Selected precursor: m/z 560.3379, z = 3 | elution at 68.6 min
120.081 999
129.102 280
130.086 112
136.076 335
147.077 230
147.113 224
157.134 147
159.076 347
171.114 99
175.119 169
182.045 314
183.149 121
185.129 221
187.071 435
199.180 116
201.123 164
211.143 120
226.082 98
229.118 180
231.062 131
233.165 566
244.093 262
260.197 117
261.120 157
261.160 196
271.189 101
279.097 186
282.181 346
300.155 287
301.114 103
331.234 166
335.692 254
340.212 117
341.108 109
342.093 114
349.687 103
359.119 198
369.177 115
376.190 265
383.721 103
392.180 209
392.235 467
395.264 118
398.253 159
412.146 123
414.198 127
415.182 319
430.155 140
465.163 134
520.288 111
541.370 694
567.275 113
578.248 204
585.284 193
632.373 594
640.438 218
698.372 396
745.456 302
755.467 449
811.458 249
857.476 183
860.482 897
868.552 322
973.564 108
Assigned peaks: 147.113 is y1 +K, 260.197 is y2 +L, 331.234 is y3 +A, 541.370 is y5 +PL, 271.189 is y5²⁺, 640.438 is y6 +V, 755.467 is y7 +D, 868.552 is y8 +I, 585.284 is b5, 698.372 is b6 +I, 349.687 is b6²⁺, 811.458 is b7 +I, 520.288 is b9²⁺ +ID, 129.102 is y1-H2O, 130.086 is y1-NH3, 567.275 is b5-H2O, 171.114 is a2, 300.155 is a3, 282.181 is int PLA, 395.264 is int PLAL
Plausible peptides:
1. PTEKEIIIDVPLALK [more likely than not, 80%]
2. PTEKEIILDVPLALK [less likely, 20%]
Neutral mass: 1677.992 Da

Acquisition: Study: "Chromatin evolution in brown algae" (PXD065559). Conditions of this sample: organism: Undaria pinnatifida; medium: Provasoli enriched seawater; extract: acid-extracted histones, in-gel trypsin digest; method: Orbitrap Astral, data-dependent acquisition. Protease used: trypsin. The technique used to fragment the peptides was HCD.